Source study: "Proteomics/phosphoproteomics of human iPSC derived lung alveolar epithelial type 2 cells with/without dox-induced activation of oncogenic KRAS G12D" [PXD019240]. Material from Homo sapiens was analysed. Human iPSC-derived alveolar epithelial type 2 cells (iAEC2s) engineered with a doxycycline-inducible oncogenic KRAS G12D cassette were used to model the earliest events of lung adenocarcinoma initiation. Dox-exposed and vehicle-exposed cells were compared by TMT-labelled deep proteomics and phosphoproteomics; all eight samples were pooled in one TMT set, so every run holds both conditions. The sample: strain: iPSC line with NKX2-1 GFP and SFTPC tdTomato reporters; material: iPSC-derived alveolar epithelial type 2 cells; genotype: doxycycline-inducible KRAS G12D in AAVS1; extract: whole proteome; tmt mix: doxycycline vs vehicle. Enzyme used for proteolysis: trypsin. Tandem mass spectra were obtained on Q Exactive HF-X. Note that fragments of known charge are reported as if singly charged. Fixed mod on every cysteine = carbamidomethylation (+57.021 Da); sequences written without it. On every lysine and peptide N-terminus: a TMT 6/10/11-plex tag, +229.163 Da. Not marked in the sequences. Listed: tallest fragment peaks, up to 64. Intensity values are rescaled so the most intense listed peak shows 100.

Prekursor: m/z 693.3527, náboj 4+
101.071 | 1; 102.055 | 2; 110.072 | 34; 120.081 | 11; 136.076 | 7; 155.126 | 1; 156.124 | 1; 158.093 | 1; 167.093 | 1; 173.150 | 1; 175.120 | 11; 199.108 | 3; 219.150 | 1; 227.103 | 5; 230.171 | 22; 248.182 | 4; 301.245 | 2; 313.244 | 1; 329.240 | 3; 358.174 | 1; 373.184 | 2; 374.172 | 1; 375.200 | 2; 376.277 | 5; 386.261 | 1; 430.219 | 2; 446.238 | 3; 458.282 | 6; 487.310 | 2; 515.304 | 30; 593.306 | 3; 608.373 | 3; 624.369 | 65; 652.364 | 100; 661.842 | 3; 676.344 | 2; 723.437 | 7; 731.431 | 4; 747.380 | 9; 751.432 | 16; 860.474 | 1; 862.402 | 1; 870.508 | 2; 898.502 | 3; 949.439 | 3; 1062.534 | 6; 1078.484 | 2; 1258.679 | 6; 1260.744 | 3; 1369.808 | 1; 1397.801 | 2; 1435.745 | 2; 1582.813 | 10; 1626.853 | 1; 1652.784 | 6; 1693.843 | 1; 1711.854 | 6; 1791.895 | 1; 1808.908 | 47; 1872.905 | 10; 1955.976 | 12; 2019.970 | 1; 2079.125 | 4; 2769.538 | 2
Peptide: VEGHVFPEFKESDAM(ox)FAAER
Confidence: high, 99%
Mods: oxidation on M15
Error: -0.8 ppm
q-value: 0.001
Taxon: Homo sapiens
Measured neutral mass: 2769.382 Da
Residues the ladder does not order: P7-M15, A18-E19
Peak identities: 175.120 y1 +R, 375.200 y3 +AE, 446.238 y4 +A, 593.306 y5 +F, 1872.905 y14, 2019.970 y15 +F, 329.240 b1 +V, 458.282 b2 +E, 515.304 b3 +G, 652.364 b4 +H, 751.432 b5 +V, 898.502 b6 +F, 158.093 y1-NH3, 358.174 y3-NH3, 676.344 y6-CH4SO, 747.380 y7-CH4SO, 949.439 y9-CH4SO, 1078.484 y10-CH4SO, 1435.745 y11-CH4SO, 1582.813 y12-CH4SO, 1711.854 y13-CH4SO, 1808.908 y14-CH4SO, 1955.976 y15-CH4SO, 301.245 a1, 487.310 a3, 624.369 a4, 723.437 a5, 870.508 a6, 199.108 internal PE-CO, 227.103 internal PE, 374.172 internal FPE, 731.431 internal PEFK, 860.474 internal PEFKE, 102.055 immonium E, 110.072 immonium H, 120.081 immonium F, 230.171 whole tag